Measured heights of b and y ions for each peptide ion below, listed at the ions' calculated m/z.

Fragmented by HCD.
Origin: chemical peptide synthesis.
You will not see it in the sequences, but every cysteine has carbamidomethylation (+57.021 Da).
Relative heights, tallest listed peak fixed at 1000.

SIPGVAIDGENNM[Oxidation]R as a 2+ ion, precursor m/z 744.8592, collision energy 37
175.119 285 [y1]; 201.123 150 [b2]; 322.154 36 [y2]; 436.197 43 [y3]; 550.240 206 [y4]; 644.801 118 [y12^2]; 679.283 44 [y5]; 736.304 1000 [y6]; 851.331 972 [y7]; 964.415 515 [y8]
1035.452 758 [y9]; 1134.521 54 [y10]; 1191.542 323 [y11]; 1288.595 95 [y12]

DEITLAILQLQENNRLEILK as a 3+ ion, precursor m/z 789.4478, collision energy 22
245.077 475 [b2]; 358.161 227 [b3]; 459.209 204 [b4]; 572.293 86 [b5]; 643.330 115 [b6]; 685.394 87 [y11^2]; 749.423 262 [y12^2]; 805.965 400 [y13^2]; 862.507 406 [y14^2]; 898.025 861 [y15^2]
954.568 417 [y16^2]; 1005.091 1000 [y17^2]; 1061.633 317 [y18^2]

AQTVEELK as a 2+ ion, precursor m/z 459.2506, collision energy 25
147.113 170 [y1]; 200.103 443 [b2]; 260.197 119 [y2]; 301.151 66 [b3]; 389.239 42 [y3]; 400.219 22 [b4]; 423.732 84 [y7^2]; 518.282 125 [y4]; 617.350 163 [y5]; 718.398 1000 [y6]

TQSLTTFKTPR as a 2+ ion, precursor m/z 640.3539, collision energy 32
175.119 313 [y1]; 230.114 696 [b2]; 272.172 164 [y2]; 317.146 262 [b3]; 373.219 158 [y3]; 454.248 70 [b8^2]; 501.314 141 [y4]; 525.801 460 [y9^2]; 589.830 70 [y10^2]; 632.325 187 [b6]
749.430 375 [y6]; 850.478 677 [y7]; 963.562 251 [y8]; 1050.594 1000 [y9]